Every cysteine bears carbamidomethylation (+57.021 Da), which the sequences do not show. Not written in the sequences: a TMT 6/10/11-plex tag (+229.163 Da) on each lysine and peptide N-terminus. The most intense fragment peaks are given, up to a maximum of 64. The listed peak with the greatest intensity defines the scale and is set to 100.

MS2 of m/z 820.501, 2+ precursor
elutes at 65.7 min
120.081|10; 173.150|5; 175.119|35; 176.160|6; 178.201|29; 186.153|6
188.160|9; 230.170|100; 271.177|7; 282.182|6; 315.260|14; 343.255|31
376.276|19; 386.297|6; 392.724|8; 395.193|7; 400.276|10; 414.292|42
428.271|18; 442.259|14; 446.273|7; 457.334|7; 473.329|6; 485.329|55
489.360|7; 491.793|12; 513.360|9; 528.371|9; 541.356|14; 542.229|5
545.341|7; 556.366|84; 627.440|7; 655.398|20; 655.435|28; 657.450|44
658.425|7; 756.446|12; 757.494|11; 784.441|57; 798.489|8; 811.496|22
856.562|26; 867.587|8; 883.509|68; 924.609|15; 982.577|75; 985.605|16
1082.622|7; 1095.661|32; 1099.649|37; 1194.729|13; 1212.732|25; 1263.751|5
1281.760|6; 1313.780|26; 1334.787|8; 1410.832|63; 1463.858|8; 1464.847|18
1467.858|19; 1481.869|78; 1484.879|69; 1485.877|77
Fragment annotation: 175.119 y(1), 446.273 y(4), 545.341 y(5), 658.425 y(6), 757.494 y(7), 856.562 y(8), 985.605 y(9), 1099.649 y(10), 1212.732 y(11), 1313.780 y(12), 428.271 b(2), 541.356 b(3), 655.398 b(4), 784.441 b(5), 883.509 b(6), 982.577 b(7), 1095.661 b(8), 1194.729 b(9), 1281.760 b(10), 271.177 y(2)-NH3, 1082.622 y(10)-NH3, 1263.751 b(10)-H2O, 1334.787 b(11)-H2O, 400.276 a(2), 513.360 a(3), 756.446 a(5), 811.496 prec-H2O 2+, 230.170 intact tag
Proposed sequence: PTLNEVVIVSAIR
P(correct): 0.99
Mods: only the fixed ones | Formula: C71[13C]4H131N18[15N]O21 | Intensity explained: 45% | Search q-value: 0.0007 | Protein: Acetyl-CoA acetyltransferase, mitochondrial (Acat1, Q8QZT1) | Position in protein: 34-46 | Taxon: Mus musculus | Precursor neutral mass: 1638.987 Da | Order not shown by the fragments: A11-I12

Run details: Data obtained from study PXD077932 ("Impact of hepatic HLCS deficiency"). This sample is of Mus musculus origin. Conditions of this sample: run type: fraction series; material: liver; genotype: Hlcs floxed; time: 24 h fasted; tmt mix: eGFP-injected control and iCre-injected Hlcs liver knockout; fraction: 8. The digestion used trypsin. Acquired on Orbitrap Fusion Lumos with HCD.